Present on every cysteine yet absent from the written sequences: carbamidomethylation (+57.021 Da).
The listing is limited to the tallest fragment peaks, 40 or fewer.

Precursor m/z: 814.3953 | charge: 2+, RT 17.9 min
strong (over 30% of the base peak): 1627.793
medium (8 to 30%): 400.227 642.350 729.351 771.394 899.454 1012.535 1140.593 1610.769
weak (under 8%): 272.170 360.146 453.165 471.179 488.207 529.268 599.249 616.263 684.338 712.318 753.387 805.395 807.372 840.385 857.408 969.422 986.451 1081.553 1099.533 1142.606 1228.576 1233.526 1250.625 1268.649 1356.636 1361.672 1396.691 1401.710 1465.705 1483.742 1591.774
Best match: GSSQQQLQELEQPR
Confidence: firm, 99%
Precursor mass error: -12.3 ppm; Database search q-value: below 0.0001; From protein: t-SNARE coiled-coil homology domain-containing protein (PDIGIT_LOCUS11336, A0A9W4XNA1); Protein positions: 154-167; Observed mass: 1626.776 Da; Order not shown by the fragments: G1-S2, P13-R14
Annotation: {"parent+": 1627.793, "y7+": 899.454, "y8+": 1012.535, "y6+": 771.394, "y9+": 1140.593, "y5+": 642.350, "y3+": 400.227, "b7+": 729.351, "y12+": 1483.742, "y10+": 1268.649, "y11+": 1396.691, "b6+": 616.263, "y4+": 529.268, "parent-H2O++": 805.395, "b8+": 857.408, "b10+": 1099.533, "b9+": 986.451, "b5+": 488.207, "b11+": 1228.576, "y2+": 272.170, "b12+": 1356.636, "y10-H2O+": 1250.625, "b7-NH3+": 712.318, "b8-NH3+": 840.385, "b4+": 360.146, "y6-H2O+": 753.387, "b5-NH3+": 471.179, "b9-NH3+": 969.422}

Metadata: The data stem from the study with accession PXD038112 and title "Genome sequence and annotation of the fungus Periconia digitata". The sample is from Periconia digitata. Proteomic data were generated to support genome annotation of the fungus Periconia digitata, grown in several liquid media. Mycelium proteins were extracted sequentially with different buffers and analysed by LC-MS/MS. Sample conditions: strain: Y3 (CNCM I-4278); material: mycelium. The protease here was trypsin. MS/MS acquired on timsTOF Pro.